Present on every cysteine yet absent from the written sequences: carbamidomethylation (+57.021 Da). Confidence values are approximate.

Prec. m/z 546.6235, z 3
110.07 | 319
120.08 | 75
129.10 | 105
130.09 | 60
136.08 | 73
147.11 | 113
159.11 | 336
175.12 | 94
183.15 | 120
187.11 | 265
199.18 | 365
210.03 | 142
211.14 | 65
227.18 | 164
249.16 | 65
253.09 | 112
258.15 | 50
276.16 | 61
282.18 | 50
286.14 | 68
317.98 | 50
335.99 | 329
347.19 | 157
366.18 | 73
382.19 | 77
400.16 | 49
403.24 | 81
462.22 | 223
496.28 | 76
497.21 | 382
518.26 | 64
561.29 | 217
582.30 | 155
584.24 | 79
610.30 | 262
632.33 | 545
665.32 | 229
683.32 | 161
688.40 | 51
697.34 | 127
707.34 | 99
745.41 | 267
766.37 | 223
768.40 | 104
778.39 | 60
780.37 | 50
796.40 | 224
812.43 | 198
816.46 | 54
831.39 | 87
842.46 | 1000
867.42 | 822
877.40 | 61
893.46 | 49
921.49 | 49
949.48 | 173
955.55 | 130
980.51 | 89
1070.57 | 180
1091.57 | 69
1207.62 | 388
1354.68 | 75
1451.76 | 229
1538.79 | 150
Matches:
1) VSPFHDIPLAVDAEK (99%)
Elemental formula: C75H116N18O23 | Bonds covered: 12 of 14 | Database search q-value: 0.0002 | Taxon: Acanthamoeba castellanii | Precursor neutral mass: 1636.849 Da | Stretches of unproven order: P3-H5
Ions assigned: y8 = 842.46; y6 = 632.33; internal PFHD = 497.21; a2 = 159.11; imm H = 110.07; y7 = 745.41; b2 = 187.11; internal PFHDI = 610.30; y13 = 1451.76; b7 = 796.40; y4 = 462.22; y5 = 561.29; y10 = 1070.57; b6 = 683.32; y3 = 347.19; y14 = 1538.79; y9 = 955.55; internal IP-CO = 183.15; y1 = 147.11; internal HD = 253.09; y1-H2O = 129.10; a7 = 768.40; internal PFH = 382.19; internal PLAVD = 496.28; imm F = 120.08; internal HDI = 366.18; internal AVD = 286.14; internal IP = 211.14; y2 = 276.16; b7-H2O = 778.39; y1-NH3 = 130.09; y2-H2O = 258.15; internal PLA = 282.18; internal FHD = 400.16; b8 = 893.46

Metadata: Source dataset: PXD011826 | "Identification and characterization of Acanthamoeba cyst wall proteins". The origin of the sample is Acanthamoeba castellanii str. Neff. Cysts bead-beaten, cyst walls purified on Percoll gradient and membrane filtration, reduced, alkylated, trypsin or chymotrypsin digestion; C18 nanoUPLC, 2-40% ACN gradient 40 or 90 min, Q Exactive or Q Exactive HF, data-dependent. Recorded for this sample: strain: Neff; material: purified mature cyst walls. Enzyme used for proteolysis: trypsin.